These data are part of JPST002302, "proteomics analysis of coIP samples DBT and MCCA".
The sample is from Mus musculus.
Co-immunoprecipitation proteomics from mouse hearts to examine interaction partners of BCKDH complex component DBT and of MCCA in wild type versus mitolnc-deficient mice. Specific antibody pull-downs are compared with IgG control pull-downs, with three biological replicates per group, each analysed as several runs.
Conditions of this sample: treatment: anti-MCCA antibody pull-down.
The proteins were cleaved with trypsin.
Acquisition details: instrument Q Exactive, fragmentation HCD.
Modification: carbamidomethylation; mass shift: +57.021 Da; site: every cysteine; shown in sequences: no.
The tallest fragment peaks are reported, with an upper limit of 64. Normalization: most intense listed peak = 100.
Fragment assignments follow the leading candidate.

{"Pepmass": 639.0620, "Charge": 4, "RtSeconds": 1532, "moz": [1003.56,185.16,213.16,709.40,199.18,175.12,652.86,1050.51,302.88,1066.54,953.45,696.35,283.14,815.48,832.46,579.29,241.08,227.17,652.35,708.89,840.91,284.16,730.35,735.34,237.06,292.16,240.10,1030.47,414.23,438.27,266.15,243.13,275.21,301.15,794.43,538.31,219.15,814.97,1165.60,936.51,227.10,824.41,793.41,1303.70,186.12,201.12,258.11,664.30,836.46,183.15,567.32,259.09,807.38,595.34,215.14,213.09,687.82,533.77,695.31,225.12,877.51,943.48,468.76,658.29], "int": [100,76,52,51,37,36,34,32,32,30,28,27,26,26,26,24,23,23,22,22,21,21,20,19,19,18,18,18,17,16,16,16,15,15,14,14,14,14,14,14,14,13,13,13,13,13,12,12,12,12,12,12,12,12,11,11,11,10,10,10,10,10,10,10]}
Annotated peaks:
275.21: y2 +KK
438.27: y3 +Y
567.32: y4 +E
696.35: y5 +E
824.41: y6 +Q
953.45: y7 +E
1066.54: y8 +L
533.77: y8^2+
1165.60: y9 +V
730.35: y11^2+ +M(+15.99)F
284.16: b2 +(+42.01)-LQ
807.38: y6-17
266.15: b2-18
735.34: b11-18^2+
Best hit: (+42.01)-LQQFFNHHM(+15.99)FVLEQEEYKK [0.75]
Observed mass: 2552.219 Da